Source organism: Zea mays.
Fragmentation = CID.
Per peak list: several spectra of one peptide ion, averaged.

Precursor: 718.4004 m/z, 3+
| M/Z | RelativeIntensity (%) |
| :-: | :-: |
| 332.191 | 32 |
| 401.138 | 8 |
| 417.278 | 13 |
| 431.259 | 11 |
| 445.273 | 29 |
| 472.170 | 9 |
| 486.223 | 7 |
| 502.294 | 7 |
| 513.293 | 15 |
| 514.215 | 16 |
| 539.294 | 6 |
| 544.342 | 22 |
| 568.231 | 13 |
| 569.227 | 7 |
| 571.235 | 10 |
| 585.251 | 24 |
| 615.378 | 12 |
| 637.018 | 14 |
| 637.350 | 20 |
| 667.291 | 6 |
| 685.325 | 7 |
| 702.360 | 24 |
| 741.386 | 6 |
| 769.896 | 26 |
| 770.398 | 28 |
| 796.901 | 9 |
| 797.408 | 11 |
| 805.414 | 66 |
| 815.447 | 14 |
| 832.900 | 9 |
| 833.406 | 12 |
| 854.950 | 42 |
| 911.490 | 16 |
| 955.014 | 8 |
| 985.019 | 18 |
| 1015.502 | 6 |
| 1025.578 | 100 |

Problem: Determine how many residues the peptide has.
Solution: The peptide has 19 residues.

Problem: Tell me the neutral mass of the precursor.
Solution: The neutral mass is 2152.179 Da, from (m/z − 1.00728) × 3.

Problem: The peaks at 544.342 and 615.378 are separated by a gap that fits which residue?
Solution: The gap amounts to 71.036; the matching residue is alanine (A) at residue mass 71.037.

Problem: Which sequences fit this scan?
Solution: AIFLVAGDNNIPIIYQVHR
Confidence: 0.99

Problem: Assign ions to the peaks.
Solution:
| m/z | ion |
|---|---|
| 539.29 | y4 |
| 702.36 | y5 |
| 815.45 | y6 |
| 1025.58 | y8 |
| 513.29 | y8++ |
| 741.39 | y12++ |
| 769.90 | y13++ |
| 805.41 | y14++ |
| 854.95 | y15++ |
| 911.49 | y16++ |
| 985.02 | y17++ |
| 332.19 | b3 |
| 445.27 | b4 |
| 544.34 | b5 |
| 615.38 | b6 |
| 1015.50 | b10 |
| 685.33 | y5-NH3 |
| 796.90 | y14-NH3++ |
| 417.28 | a4 |
| 401.14 | internal-GDNN |
| 431.26 | internal-FLVA |
| 770.40 | y13++ isotope |
| 797.41 | y14-NH3++ isotope |

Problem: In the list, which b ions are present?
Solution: b3, b4, b5, b6 and b10.

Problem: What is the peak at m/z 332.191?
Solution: What appears at m/z 332.191 is b3, namely the first 3 residues (AIF), charge 1+.

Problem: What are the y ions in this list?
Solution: y4, y5, y6, y8, y12, y13, y14, y15, y16 and y17.